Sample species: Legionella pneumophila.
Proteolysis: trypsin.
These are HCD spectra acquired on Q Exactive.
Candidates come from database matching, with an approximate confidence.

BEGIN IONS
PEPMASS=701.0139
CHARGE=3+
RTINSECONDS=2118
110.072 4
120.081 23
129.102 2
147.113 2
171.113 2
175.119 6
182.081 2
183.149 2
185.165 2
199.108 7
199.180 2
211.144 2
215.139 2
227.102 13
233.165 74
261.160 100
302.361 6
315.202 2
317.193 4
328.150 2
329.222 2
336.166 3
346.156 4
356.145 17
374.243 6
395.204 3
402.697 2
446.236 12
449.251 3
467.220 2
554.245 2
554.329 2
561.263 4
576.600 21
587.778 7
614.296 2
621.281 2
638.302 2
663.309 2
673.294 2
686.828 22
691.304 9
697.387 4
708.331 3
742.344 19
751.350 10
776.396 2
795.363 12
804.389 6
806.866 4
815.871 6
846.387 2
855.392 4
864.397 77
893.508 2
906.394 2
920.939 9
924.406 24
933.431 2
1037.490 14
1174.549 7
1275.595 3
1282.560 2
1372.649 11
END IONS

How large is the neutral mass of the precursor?
2100.020 Da, i.e. (m/z − 1.00728) × 3.

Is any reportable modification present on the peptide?
Yes, the peptide has deamidation on Q5.

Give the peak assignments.
175.119 y1; 317.193 y3; 446.236 y4; 561.263 y5; 708.331 y6; 795.363 y7; 924.406 y8; 1037.490 y9; 1174.549 y10; 587.778 y10^2; 1275.595 y11; 638.302 y11^2; 1372.649 y12; 686.828 y12^2; 751.350 y13^2; 815.871 y14^2; 864.397 y15^2; 576.600 y15^3; 920.939 y16^2; 614.296 y16^3; 261.160 b2; 374.243 b3; 691.304 y6-NH3; 346.156 y6-NH3^2; 906.394 y8-H2O; 742.344 y13-H2O^2; 806.866 y14-H2O^2; 855.392 y15-H2O^2; 233.165 a2; 171.113 int. PT-CO; 183.149 int. IP-CO; 199.108 int. PT; 211.144 int. IP; 227.102 int. PQ(deam); 328.150 int. EPT; 336.166 int. PTH; 356.145 int. PQ(deam)E; 449.251 int. PTHI; 554.245 int. PQ(deam)EPT; 110.072 imm H; 120.081 imm F

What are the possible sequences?
LFIPQ(deam)EPTHIESFDEAAR (99%)